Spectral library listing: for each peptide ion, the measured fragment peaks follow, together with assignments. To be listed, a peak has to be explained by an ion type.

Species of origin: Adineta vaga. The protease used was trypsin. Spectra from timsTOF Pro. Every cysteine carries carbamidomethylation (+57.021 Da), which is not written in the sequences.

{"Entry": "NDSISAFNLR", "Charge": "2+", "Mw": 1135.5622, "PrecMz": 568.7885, "masses": [1022.5355,907.5002,889.4908,820.4694,707.3848,689.3746,620.3522,560.2728,549.3160,412.1857,402.2437,317.1108,300.0838,299.0986], "heights": [6.0,31.0,3.7,31.4,100.0,2.9,26.5,2.7,15.9,3.7,6.5,4.2,2.5,6.9], "ion": ["y9","y8","y8-H2O","y7","y6","y6-H2O","y5","p-NH3++","y4","b4-H2O","y3","b3","b3-NH3","b3-H2O"]}
Match probability: 99%

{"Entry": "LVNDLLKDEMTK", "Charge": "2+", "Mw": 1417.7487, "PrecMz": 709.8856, "masses": [1418.7572,1206.6038,1189.5719,1171.6061,1092.5593,1074.5450,1040.5647,977.5378,911.5198,864.4495,846.4341,751.3658,700.8760,668.3927,653.3398,651.3741,644.8301,623.2704,605.2618,555.3171,546.7820,527.3225,508.2446,504.2125,490.2362,489.2765,456.2494,442.2310,379.2025,343.1634,327.2047,248.1626], "heights": [100.0,38.1,5.9,2.3,8.2,1.3,3.5,7.1,2.7,16.6,1.3,12.1,1.9,1.8,12.0,1.1,1.7,8.9,2.4,6.0,2.1,4.6,3.0,1.1,1.4,1.3,2.8,4.9,1.6,1.6,1.6,1.6], "ion": ["p","y10","y10-NH3","b10","y9","y9-H2O","b9","y8","b8","y7","y7-H2O","y6","p-H2O++","b6","y11++","b6-NH3","y11-NH3++","y5","y5-H2O","b5","y9++","a5","y4","int KDEM","y4-H2O","y8++","int NDLL","b4","y3","int NDL","b3","y2"]}
Match probability: 99%

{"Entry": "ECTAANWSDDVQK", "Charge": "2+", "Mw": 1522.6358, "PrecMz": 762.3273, "masses": [1234.5696,1133.5205,1062.4880,1045.4714,991.4500,974.4194,877.3994,860.3768,859.4044,833.3239,815.3221,691.3236,674.3074,647.2473,629.2352,608.7866,604.2936,533.2004,515.1914,505.2106,489.2662,444.1576,391.1313,374.2417,373.1187,318.0947,290.0797,275.1724], "heights": [27.5,47.7,73.0,10.6,96.9,22.1,72.8,9.4,6.6,17.8,7.5,100.0,17.6,10.6,12.1,6.1,30.4,32.9,37.5,11.0,10.0,45.5,23.1,7.9,44.9,8.7,16.4,19.0], "ion": ["y11","y10","y9","y9-NH3","y8","y8-NH3","y7","y7-NH3","y7-H2O","b7","b7-H2O","y6","y6-NH3","b6","b6-H2O","y11-H2O++","y5","b5","b5-H2O","a5","y4","b4-H2O","b3","y3","b3-H2O","int SDD","b2","y2"]}
Match probability: 99%